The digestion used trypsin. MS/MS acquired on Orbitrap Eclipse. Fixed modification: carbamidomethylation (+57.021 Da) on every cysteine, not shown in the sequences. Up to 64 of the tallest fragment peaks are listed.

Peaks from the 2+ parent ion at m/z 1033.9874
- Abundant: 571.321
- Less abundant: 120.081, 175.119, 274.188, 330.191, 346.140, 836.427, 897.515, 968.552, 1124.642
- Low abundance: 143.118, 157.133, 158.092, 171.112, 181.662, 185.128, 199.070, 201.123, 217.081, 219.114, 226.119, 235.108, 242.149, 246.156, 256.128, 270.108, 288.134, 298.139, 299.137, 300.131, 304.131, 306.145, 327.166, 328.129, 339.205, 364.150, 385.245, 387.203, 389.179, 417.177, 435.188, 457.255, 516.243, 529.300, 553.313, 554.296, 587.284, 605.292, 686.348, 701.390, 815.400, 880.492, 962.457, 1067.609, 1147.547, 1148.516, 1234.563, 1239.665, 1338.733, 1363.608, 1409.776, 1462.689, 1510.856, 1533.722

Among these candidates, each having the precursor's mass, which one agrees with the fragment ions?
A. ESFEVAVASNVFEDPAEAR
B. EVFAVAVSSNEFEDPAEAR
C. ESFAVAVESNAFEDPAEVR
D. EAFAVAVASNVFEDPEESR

C. The b and y ion matches total 6 for A, 2 for B, 15 for C and 1 for D.

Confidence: secure
Peak assignments:
571.321 y5
120.081 imm F
175.119 y1
274.188 y2
346.140 b3-H2O
417.177 b4-H2O
306.145 int(SFA)
1234.563 y11
1363.608 y12
364.150 b3
435.188 b4
554.296 y5-NH3
171.112 int(AV)
686.348 y6
298.139 int(PAE)
143.118 int(AV-CO)
1533.722 y14
1462.689 y13
962.457 y8
1147.547 y10
516.243 b5-H2O
199.070 b2-H2O
235.108 int(SF)
219.114 int(FA)
815.400 y7
242.149 int(AVA)
605.292 b6
217.081 b2
587.284 b6-H2O
158.092 y1-NH3
288.134 int(SFA-H2O)
553.313 y5-H2O
Another precursor seems to contribute: ALVTATTAVDGVAPVGEQVLR (2+, m/z 1034.08): b2 185.128, b4 385.245, y6 701.390, y8 897.515, y9 968.552, y11 1124.642, y12 1239.665, y13 1338.733, y14 1409.776